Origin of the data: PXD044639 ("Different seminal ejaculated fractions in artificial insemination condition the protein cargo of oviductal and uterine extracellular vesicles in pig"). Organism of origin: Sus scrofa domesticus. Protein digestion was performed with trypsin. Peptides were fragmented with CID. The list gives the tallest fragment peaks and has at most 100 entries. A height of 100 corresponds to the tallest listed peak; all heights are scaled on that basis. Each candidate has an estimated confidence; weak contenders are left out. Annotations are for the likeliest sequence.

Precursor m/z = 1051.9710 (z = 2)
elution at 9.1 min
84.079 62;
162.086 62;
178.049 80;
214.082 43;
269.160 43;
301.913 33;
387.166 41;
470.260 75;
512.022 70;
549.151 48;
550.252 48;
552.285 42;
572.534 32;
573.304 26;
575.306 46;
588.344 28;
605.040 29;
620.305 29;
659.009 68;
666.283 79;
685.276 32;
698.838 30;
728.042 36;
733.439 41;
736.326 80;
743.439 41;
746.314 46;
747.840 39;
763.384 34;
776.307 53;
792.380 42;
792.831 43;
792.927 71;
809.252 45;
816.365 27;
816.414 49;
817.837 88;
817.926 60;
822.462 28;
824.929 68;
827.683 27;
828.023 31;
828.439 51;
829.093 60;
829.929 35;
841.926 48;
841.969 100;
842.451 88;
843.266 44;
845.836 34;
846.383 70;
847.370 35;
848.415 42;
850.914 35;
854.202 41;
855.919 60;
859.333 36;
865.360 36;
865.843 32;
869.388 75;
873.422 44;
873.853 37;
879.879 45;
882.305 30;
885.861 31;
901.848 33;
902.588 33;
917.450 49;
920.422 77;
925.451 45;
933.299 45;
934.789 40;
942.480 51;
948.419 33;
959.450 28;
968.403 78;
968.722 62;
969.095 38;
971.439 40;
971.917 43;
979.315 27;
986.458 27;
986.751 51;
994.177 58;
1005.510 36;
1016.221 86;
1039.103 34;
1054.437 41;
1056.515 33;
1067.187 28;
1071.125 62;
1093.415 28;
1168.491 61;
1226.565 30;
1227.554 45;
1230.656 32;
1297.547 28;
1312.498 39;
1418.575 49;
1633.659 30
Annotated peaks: 848.415 -> y7, 1226.565 -> y10 +YQS, 776.307 -> b7, 1418.575 -> b12, 1633.659 -> b14 +SQ, 269.160 -> y2-NH3, 84.079 -> immonium K-NH3
Candidate: SGC[Carbamidomethyl]VKDETYQSYSQPSPR[Methyl]
Reliability: doubtful, 35%
Observed mass: 2101.927 Da